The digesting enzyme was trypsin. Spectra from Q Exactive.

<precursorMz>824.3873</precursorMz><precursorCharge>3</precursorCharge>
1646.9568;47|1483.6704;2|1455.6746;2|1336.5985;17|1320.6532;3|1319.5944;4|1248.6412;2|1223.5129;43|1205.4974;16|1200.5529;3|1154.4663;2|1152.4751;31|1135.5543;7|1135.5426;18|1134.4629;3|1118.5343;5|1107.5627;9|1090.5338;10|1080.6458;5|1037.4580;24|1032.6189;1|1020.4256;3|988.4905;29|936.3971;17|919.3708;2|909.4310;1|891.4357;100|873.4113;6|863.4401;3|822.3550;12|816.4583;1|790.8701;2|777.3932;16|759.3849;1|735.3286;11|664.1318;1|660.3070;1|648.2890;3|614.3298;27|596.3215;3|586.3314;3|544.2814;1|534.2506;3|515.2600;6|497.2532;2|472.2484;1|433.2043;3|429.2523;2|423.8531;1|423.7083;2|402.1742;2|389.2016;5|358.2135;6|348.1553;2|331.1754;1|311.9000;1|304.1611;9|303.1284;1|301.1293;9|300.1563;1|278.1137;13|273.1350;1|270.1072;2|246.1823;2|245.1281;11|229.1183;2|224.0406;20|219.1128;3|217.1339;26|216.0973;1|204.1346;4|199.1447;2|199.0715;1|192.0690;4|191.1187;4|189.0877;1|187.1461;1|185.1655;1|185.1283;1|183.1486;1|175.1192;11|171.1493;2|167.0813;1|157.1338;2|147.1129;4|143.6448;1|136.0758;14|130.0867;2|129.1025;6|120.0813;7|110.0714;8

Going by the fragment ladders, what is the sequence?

The precursor ion (m/z 824.3873, charge 3+) has a neutral mass of 2470.140 Da.

y series read C-terminus first; origin at water plus a proton (19.018):
y1 175.1192: +156.1014 = R
y2 304.1611: +129.0419 = E
y3 433.2043: +129.0432 = E
y4 534.2506: +101.0463 = T
y5 648.2890: +114.0384 = N
y6 735.3286: +87.0396 = S
y7 822.3550: +87.0264 = S
y8 936.3971: +114.0421 = N
y9 1037.4580: +101.0609 = T
y10 1152.4751: +115.0171 = D
y11 1223.5129: +71.0378 = A
y12 1336.5985: +113.0856 = L/I
y13 1483.6704: +147.0719 = F
What remains between the final y ion and the whole peptide (MH+)? 987.48 = residues left unassigned

b series, read from the N-terminus, starting from a proton (1.007):
b2 301.1293: +300.1220 = a gap (could be H + Y, or N + W, in either order)
b3 402.1742: +101.0449 = T
b4 515.2600: +113.0858 = L/I
b5 614.3298: +99.0698 = V
b6 777.3932: +163.0634 = Y
b7 891.4357: +114.0425 = N
b8 988.4905: +97.0548 = P
b9 1135.5543: +147.0638 = F
b10 1248.6412: +113.0869 = L/I

Result: [gap 300.1220]TLVYNPFLADTNSSNTEER, incomplete where a mass is shown. Any L could be I.

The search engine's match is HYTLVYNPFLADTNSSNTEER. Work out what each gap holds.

HY weighs 300.122, for the gap of 300.1220.
The peptide's calculated mass is 2470.140 Da.

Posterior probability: 99%
Fragment annotation: y1+ (175.1192), y2+ (304.1611), y3+ (433.2043), y4+ (534.2506), y5+ (648.2890), y6+ (735.3286), y7+ (822.3550), y8+ (936.3971), y9+ (1037.4580), y10+ (1152.4751), y11+ (1223.5129), y12+ (1336.5985), y13+ (1483.6704), y14++ (790.8701), b2+ (301.1293), b3+ (402.1742), b4+ (515.2600), b5+ (614.3298), b6+ (777.3932), b6++ (389.2016), b7+ (891.4357), b8+ (988.4905), b9+ (1135.5543), b10+ (1248.6412), y8-NH3+ (919.3708), y9-NH3+ (1020.4256), y10-H2O+ (1134.4629), y11-H2O+ (1205.4974), b4-H2O+ (497.2532), b5-H2O+ (596.3215), b6-H2O+ (759.3849), b9-NH3+ (1118.5343), a2+ (273.1350), a5+ (586.3314), a7+ (863.4401), a9+ (1107.5627), int(LA-CO) (157.1338), int(LA) (185.1283), int(TN) (216.0973), int(PF-CO) (217.1339), int(PF) (245.1281), int(YN) (278.1137), int(LAD) (300.1563), int(TNS) (303.1284), int(PFL) (358.2135), int(PFLA) (429.2523), imm(H) (110.0714), imm(F) (120.0813), imm(Y) (136.0758)